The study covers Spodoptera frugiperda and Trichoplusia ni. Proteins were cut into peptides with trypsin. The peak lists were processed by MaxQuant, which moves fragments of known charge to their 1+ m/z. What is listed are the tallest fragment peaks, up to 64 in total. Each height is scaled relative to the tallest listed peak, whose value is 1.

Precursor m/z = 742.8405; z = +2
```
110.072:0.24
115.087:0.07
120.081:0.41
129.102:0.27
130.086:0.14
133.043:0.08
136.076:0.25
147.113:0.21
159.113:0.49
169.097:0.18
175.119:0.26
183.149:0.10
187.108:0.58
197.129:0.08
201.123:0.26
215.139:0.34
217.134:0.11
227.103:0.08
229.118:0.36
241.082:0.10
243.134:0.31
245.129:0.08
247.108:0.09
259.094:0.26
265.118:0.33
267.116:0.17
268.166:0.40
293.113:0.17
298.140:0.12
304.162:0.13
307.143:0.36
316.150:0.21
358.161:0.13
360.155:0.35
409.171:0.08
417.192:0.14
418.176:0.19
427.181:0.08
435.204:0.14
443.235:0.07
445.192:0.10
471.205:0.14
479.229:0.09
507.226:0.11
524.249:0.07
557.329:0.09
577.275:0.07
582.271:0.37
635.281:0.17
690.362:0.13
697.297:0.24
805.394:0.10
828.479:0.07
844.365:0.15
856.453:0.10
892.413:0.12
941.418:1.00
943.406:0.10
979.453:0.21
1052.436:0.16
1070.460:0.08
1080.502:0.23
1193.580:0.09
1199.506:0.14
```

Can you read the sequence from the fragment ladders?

Charge 2+ and m/z 742.8405 put the neutral mass of the precursor at 1483.666 Da.

We read the y series from the C-terminus, starting from water plus a proton (19.018):
y1 147.113: +128.095 = K
y2 307.143: +160.030 = C(+57.02)
y3 435.204: +128.061 = Q
y4 582.271: +147.067 = F
y5 697.297: +115.026 = D
y6 844.365: +147.068 = F
y7 941.418: +97.053 = P
y8 1070.460: +129.042 = E
y9 1199.506: +129.046 = E
Difference between MH+ and the last y ion: 285.17 = a gap, perhaps V + W

Sequence with mass gaps: [gap 285.17]EEPFDFQC[Carbamidomethyl]K.

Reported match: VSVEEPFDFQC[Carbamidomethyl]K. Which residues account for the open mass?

285.17 = VSV (calculated 285.169)
Whole peptide: calculated 1483.665 Da, measured 1483.666.

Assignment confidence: almost certain
Assigned peaks:
ion	m/z
imm(F)	120.081
y1-18	129.102
y1-17	130.086
imm(C(cam))	133.043
y1	147.113
a2	159.113
b2-18	169.097
b2	187.108
int. VE-28	201.123
int. PF-28	217.134
int. EP	227.103
int. VE	229.118
int. EE-18	241.082
int. PF	245.129
int. EE	259.094
b3-18	268.166
int. SVE-18	298.140
y2	307.143
int. SVE	316.150
int. VEE	358.161
int. PFD	360.155
y3-18	417.192
y3-17	418.176
y3	435.204
int. SVEE	445.192
int. PFDF	507.226
y4	582.271
int. PFDFQ	635.281
y5	697.297
y6	844.365
y7	941.418
y8	1070.460
y9	1199.506